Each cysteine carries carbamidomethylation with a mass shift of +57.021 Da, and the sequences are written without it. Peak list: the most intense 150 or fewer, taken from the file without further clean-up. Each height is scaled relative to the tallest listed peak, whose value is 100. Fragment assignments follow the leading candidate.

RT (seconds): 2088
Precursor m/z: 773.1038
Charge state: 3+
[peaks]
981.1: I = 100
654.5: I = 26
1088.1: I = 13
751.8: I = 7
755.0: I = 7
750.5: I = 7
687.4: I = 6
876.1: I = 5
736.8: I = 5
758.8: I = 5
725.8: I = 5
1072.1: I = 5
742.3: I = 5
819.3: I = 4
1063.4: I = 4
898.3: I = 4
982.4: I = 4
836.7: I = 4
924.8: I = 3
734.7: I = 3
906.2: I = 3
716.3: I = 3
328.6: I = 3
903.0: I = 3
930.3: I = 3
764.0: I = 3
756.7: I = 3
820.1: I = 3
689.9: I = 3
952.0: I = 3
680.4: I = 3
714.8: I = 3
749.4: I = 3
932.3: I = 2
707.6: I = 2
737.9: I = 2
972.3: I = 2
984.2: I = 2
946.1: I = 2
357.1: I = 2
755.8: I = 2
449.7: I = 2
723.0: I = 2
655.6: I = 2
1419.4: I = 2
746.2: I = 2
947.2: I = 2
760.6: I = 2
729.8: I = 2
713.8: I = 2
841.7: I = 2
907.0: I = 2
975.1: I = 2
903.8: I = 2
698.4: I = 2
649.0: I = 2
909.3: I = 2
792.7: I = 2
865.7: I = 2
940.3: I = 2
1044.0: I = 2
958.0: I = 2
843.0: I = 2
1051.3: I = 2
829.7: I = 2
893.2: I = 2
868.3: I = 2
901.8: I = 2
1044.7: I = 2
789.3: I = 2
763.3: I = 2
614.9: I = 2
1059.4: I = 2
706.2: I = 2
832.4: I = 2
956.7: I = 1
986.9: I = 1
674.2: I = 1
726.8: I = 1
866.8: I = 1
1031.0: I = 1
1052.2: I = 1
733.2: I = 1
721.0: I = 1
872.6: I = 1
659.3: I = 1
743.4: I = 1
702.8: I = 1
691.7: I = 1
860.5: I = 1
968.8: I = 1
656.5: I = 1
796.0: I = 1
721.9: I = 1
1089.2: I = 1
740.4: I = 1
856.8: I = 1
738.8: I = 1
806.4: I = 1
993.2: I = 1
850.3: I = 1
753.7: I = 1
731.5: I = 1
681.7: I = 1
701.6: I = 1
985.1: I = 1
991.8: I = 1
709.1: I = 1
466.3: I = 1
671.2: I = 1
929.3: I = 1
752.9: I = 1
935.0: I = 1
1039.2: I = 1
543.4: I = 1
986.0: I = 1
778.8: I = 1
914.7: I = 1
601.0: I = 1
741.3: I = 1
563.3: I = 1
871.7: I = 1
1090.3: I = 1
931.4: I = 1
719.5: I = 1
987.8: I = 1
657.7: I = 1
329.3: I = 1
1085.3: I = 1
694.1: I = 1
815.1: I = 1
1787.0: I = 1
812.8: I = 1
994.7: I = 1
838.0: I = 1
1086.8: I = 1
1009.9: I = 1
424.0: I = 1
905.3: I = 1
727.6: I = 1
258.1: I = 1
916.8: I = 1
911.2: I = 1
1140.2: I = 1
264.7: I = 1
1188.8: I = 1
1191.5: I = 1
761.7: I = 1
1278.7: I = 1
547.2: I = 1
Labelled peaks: 357.1 b4; 654.5 y18^3; 680.4 b7; 734.7 y13^2; 819.3 y15^2; 876.1 y16^2; 898.3 y8; 981.1 y18^2; 1072.1 b21^2; 1088.1 y20^2
Possible peptides:
1. AADVPIIVAVNKIDKPTANPDR: firm
Modified residues: none
Mass error: +4.1 ppm
Cleavages seen: 7 of 21
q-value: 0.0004
Precursor neutral mass: 2316.290 Da
Stretches of unproven order: D3-V4, P5-I6, V8-A9, V10-D14, K15-D21

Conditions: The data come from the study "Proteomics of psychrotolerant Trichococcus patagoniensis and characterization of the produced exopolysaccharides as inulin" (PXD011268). The sample material stems from Trichococcus patagoniensis. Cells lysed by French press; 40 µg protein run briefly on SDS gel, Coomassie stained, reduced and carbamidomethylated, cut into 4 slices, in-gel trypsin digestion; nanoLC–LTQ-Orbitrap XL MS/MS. Sample details: strain: DSM 18806T; material: cells; treatment: growth at 0 °C; extract: French press lysate, in-gel tryptic digest; fraction: gel slice b. The protease here was trypsin. Fragmentation method: CID. The fragment scans are low resolution (about ±0.5 m/z).